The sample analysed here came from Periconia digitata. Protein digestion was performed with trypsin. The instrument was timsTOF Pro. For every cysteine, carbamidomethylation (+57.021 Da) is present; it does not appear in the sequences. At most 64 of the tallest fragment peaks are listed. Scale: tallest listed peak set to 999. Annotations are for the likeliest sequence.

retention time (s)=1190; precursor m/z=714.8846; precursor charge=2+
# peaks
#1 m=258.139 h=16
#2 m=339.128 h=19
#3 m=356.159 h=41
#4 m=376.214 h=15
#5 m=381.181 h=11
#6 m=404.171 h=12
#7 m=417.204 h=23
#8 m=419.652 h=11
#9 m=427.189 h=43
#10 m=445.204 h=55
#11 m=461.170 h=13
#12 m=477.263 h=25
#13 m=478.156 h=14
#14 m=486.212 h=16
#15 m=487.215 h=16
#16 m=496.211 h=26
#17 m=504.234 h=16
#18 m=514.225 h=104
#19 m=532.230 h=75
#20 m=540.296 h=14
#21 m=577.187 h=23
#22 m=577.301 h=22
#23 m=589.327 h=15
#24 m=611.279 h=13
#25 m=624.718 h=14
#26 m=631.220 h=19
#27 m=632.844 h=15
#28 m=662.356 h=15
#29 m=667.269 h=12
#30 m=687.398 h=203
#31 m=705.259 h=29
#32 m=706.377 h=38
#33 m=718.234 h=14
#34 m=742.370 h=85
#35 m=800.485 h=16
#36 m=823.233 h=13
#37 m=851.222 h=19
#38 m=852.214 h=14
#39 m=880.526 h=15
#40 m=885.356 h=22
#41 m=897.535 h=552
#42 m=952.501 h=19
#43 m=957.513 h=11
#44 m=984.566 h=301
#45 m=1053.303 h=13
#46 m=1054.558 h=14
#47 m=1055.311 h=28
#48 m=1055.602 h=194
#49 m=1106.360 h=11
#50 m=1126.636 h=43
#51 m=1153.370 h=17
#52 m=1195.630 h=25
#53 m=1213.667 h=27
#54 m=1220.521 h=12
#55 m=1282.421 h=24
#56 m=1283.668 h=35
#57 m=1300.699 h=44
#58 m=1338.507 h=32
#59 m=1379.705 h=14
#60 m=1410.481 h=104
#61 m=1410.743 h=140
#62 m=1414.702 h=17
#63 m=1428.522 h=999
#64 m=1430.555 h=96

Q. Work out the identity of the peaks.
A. y3 at 376.214, y4 at 477.263, y6 at 687.398, y7 at 800.485, y8 at 897.535, y9 at 984.566, y10 at 1055.602, y11 at 1126.636, y12 at 1213.667, y13 at 1300.699, b6 at 445.204, b7 at 532.230, b9 at 742.370, b11 at 952.501, y13-NH3 at 1283.668, b6-H2O at 427.189, b7-H2O at 514.225, b8-H2O at 611.279, a6 at 417.204, a7 at 504.234, parent-NH3 2+ at 706.377

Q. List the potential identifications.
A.
* GASSAASPLPITQTK - 99%

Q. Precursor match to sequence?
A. The expected m/z is 714.8883, making the error -5.1 ppm.

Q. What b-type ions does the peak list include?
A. b6, b7, b9 and b11.